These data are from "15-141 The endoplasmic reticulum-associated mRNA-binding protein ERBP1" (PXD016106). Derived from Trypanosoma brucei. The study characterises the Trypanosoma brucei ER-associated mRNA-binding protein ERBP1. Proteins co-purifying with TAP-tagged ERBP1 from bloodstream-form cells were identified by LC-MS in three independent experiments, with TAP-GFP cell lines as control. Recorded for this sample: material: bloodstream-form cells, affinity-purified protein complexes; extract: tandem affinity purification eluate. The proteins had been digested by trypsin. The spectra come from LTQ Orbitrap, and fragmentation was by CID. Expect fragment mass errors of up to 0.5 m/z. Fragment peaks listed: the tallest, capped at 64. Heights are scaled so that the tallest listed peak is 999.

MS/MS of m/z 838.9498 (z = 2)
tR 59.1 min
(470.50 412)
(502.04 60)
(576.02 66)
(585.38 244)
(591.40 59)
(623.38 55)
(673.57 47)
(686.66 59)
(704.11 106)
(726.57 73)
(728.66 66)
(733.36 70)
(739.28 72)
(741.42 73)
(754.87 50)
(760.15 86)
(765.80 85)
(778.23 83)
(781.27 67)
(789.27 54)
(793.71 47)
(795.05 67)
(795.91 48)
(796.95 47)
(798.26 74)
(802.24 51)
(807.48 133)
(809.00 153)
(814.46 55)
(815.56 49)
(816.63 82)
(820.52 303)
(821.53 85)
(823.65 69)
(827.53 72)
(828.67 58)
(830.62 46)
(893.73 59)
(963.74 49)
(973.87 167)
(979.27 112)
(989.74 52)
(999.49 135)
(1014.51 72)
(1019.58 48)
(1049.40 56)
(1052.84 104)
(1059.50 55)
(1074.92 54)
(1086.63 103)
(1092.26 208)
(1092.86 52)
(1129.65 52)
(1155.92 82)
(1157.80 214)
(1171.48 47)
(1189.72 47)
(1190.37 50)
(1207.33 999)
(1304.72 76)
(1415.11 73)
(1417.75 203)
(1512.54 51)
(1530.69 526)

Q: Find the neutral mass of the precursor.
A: The value is 1675.885 Da, the product of (m/z − 1.00728) and 2.

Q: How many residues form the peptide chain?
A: It has 15 residues.

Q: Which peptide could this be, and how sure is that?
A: SAVDFALQM(+15.99)LDPLLK
Confidence: very high

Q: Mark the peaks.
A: 470.50 is y4 | 585.38 is y5 | 591.40 is b6 | 760.15 is y13^2 | 814.46 is b8-H2O | 827.53 is y7-H2O | 979.27 is b9 | 1086.63 is y9 | 1157.80 is y10 | 1207.33 is b11 | 1417.75 is b13 | 1530.69 is b14

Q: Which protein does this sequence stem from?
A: Uncharacterized protein (Tb11.01.2460, Q383L0), residues 123 to 137.

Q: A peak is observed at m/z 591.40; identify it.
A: m/z 591.40 represents b6, namely the first 6 residues (SAVDFA), charge 1+.